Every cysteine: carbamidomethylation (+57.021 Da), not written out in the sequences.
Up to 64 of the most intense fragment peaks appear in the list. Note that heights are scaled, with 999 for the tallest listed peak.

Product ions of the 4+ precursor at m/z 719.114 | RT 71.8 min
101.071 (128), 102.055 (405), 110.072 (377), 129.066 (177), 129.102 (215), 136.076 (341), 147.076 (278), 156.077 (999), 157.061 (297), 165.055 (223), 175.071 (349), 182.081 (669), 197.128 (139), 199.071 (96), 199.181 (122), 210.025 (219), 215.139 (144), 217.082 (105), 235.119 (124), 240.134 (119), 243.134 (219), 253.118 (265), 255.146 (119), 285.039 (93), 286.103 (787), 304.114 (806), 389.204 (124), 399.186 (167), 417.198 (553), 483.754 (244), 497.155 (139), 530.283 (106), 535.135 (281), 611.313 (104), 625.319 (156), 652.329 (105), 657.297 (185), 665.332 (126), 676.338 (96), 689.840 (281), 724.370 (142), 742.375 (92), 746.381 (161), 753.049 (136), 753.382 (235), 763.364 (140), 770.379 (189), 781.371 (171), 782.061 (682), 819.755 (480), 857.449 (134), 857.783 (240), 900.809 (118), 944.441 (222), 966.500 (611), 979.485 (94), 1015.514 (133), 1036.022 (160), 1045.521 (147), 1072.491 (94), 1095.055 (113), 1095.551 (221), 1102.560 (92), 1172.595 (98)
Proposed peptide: SSELISSVSQQERIPHEPVINSSNVH
Assignment confidence: almost certain, 99%
Modified residues: none
Elemental formula: C121H197N37O44
Calculated monoisotopic mass: 2872.4315 Da
Matched intensity: 65%
Backbone bonds with an ion: 13 of 25
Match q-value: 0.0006
Protein: Zinc finger protein 638 (ZNF638, Q14966)
Neutral mass: 2872.427 Da
Peptide ends: one end was not made by the enzyme
Fragment annotation: imm Q 101.071; imm E 102.055; imm H 110.072; a2 147.076; y1 156.077; b2-H2O 157.061; b2 175.071; int PV 197.128; int SE-H2O 199.071; int EL-CO 215.139; int SE 217.082; int PH 235.119; int EL 243.134; y2 255.146; b3-H2O 286.103; b3 304.114; a4 389.204; b4-H2O 399.186; b4 417.198; y9++ 483.754; b5 530.283; y6 657.297; y12++ 665.332; y20+++ 753.049; y20+++ isotope 753.382; y7 770.379; y21+++ 782.061; y22+++ 819.755; y23+++ 857.449; y23+++ isotope 857.783; y9 966.500; y18++ 1036.022; y10 1095.551; y21++ 1172.595

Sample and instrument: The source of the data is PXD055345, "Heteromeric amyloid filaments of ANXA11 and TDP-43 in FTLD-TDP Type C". The sample analysed here came from Homo sapiens. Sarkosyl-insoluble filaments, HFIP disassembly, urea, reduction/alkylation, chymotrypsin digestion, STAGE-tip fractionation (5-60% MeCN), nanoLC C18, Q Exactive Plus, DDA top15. Sample conditions: material: prefrontal cortex, sarkosyl-insoluble filament extract; clinical group: FTLD-TDP type C; extract: sarkosyl-insoluble, chymotrypsin digest; fraction: 3. The digest was prepared with chymotrypsin. Acquisition: HCD on Q Exactive Plus.